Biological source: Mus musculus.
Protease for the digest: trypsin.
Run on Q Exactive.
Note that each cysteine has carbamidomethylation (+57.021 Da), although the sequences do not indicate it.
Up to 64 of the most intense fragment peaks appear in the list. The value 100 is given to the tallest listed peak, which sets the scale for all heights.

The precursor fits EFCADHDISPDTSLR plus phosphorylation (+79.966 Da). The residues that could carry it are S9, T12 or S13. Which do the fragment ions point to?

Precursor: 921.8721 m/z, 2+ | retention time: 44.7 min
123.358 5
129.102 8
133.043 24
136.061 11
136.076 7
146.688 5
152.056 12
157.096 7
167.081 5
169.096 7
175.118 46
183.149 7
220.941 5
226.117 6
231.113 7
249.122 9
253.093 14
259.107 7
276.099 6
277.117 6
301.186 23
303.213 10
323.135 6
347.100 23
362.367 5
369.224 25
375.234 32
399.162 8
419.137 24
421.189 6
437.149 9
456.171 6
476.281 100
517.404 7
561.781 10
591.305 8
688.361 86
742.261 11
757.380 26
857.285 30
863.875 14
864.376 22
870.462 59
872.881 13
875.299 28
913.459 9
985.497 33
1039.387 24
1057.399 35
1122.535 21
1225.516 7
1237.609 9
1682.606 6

What is seen for y4 at 476.281, y5 at 591.305 and y6 at 688.361 fits S9 and does not fit T12. When tested against y3 at 375.234, y4 at 476.281 and y6 at 688.361, the placement at S9 holds and the placement at S13 does not. S9 carries the modification: EFCADHDIS[Phospho]PDTSLR.

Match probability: 99%
Marked peaks: 476.28 -> y4; 688.36 -> y6; 870.46 -> y8-H3PO4; 175.12 -> y1; 1057.40 -> b9-H3PO4; 985.50 -> y9-H3PO4; 375.23 -> y3; 857.29 -> b7-H2O; 875.30 -> b7; 757.38 -> y7-H3PO4; 133.04 -> imm C(cam); 419.14 -> b3-H2O; 347.10 -> internal-CAD; 1122.54 -> y10-H3PO4; 253.09 -> internal-DH; 872.88 -> precursor-H3PO4^2+; 742.26 -> b6-H2O; 561.78 -> y10-H3PO4^2+; 249.12 -> a2; 437.15 -> b3; 591.31 -> y5; 259.11 -> b2-H2O; 277.12 -> b2